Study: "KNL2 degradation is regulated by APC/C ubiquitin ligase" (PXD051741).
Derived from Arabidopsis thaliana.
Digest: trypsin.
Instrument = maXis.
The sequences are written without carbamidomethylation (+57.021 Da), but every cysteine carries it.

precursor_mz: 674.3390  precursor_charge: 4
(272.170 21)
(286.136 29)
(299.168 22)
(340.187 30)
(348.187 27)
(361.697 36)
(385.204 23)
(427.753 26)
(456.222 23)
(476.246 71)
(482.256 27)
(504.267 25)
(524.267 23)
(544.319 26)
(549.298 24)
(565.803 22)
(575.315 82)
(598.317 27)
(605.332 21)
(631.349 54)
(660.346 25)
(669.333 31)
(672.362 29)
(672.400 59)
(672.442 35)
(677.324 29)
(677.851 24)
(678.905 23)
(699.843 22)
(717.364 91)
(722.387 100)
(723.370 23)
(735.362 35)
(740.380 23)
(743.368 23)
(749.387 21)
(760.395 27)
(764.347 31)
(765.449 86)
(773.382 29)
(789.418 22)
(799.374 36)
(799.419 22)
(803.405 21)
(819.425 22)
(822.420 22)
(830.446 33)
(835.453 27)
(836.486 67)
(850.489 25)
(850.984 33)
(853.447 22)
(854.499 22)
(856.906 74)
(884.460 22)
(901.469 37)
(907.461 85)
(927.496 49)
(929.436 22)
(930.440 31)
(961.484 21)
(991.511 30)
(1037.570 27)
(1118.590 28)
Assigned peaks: {"y6": 722.387, "y5": 575.315, "b15^2": 856.906, "y4": 476.246, "y6^2": 361.697, "b13^2": 735.362, "b16^2": 930.440, "y7": 835.453, "b19^3": 740.380, "b12^2": 699.843, "b7": 822.420, "b8-NH3": 961.484}
Top candidate: IATM[+15.9949]ELFRPHGEAQDFLFVATER [0.90]
PTMs: oxidation on M4; Chemical formula: C121H184N32O36S; Matched intensity: 25%; Backbone bonds with an ion: 8 of 22; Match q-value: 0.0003